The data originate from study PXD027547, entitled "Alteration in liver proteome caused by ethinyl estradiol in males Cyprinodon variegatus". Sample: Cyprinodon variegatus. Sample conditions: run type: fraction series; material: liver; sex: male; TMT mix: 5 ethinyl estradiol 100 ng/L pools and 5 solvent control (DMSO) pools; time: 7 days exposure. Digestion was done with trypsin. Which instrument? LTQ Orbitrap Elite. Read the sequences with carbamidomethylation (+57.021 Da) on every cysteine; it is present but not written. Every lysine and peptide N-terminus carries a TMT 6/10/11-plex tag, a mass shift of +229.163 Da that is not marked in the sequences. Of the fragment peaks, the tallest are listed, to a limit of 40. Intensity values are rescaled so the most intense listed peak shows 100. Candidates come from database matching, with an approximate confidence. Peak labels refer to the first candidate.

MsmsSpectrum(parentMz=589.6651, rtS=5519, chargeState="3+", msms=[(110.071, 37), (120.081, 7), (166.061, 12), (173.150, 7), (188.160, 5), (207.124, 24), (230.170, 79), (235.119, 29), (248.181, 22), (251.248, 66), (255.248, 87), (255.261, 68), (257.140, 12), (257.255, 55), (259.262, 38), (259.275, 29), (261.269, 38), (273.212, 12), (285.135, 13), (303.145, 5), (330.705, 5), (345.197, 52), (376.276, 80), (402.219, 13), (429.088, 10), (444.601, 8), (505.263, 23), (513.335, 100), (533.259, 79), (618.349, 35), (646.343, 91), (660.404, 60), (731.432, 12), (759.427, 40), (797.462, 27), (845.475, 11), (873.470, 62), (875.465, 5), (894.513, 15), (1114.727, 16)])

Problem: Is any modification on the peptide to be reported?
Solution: Yes, the peptide has deamidation on N1.

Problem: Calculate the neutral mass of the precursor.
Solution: First m/z − 1.00728, then × 3: 1765.973 Da.

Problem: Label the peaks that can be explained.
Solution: y(1) +K at 376.276; y(2) +H at 513.335; y(3) +F at 660.404; y(3)²⁺ at 330.705; y(4) +H at 797.462; y(5) +P at 894.513; b(1) +N[Deamidated] at 345.197; b(2) +G at 402.219; b(3) +M at 533.259; b(4) +I at 646.343; b(5) +L at 759.427; b(6) +N at 873.470; a(3) at 505.263; a(4) at 618.349; a(5) at 731.432; a(6) at 845.475; internal PH-CO at 207.124; internal PH at 235.119; internal HF-CO at 257.140; internal HF at 285.135; immonium H at 110.071; immonium F at 120.081; cleaved tag at 230.170

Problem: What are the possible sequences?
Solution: N[Deamidated]GMILNPHFHK
Posterior probability: 0.99

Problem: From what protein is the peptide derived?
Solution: 60S ribosomal protein L13 (A0A3Q2DCX1), residues 6 to 16.

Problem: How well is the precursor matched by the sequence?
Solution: The mass error is +1.8 ppm, as the calculated m/z is 589.6641.